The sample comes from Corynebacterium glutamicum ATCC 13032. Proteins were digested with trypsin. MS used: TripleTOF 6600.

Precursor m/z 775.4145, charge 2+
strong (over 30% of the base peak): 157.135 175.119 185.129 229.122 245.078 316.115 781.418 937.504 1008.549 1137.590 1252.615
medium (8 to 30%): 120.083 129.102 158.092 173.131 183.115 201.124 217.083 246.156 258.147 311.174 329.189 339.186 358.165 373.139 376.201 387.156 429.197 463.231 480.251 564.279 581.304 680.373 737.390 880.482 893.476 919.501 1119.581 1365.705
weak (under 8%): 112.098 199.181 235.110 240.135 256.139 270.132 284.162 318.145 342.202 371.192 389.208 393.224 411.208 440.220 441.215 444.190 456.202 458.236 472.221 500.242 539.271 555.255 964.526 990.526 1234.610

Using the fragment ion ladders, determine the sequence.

The 2+ precursor ion, m/z 775.4145, has neutral mass 1548.814 Da.

y ladder, starting at 19.018 for water plus a proton, read from the C-terminus:
y1 175.119: +156.101 = R
y2 246.156: +71.037 = A
y3 393.224: +147.068 = F
y4 480.251: +87.027 = S
y5 581.304: +101.053 = T
y6 680.373: +99.069 = V
y7 781.418: +101.045 = T
y8 880.482: +99.064 = V
y9 937.504: +57.022 = G
y10 1008.549: +71.045 = A
y11 1137.590: +129.041 = E
y12 1252.615: +115.025 = D
y13 1365.705: +113.090 = L/I
What remains between the final y ion and the whole peptide (MH+)? 184.12 = a gap that could be A + L/I

Putting the steps together: [184.12 Da]LDEAGVTVTSFAR. This is not a full sequence. Leu and Ile weigh the same, so both are written L.

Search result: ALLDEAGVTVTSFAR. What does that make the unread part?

AL accounts for the 184.12 gap (calc. 184.121).
Total: 1548.815 Da calculated, 1548.814 Da from the precursor.

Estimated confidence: 99%
Marked peaks: 937.504 = y9, 157.135 = a2, 781.418 = y7, 1008.549 = y10, 185.129 = b2, 1252.615 = y12, 1137.590 = y11, 245.078 = internal DE, 316.115 = internal DEA, 175.119 = y1, 581.304 = y5, 880.482 = y8, 201.124 = internal VT, 680.373 = y6, 480.251 = y4, 1365.705 = y13, 183.115 = internal VT-H2O, 120.083 = immonium F, 919.501 = y9-H2O, 376.201 = y3-NH3, 1119.581 = y11-H2O, 246.156 = y2, 158.092 = y1-NH3, 429.197 = internal LDEA, 463.231 = y4-NH3, 217.083 = internal DE-CO, 564.279 = y5-NH3, 990.526 = y10-H2O, 1234.610 = y12-H2O, 342.202 = internal LLD, 235.110 = internal SF, 393.224 = y3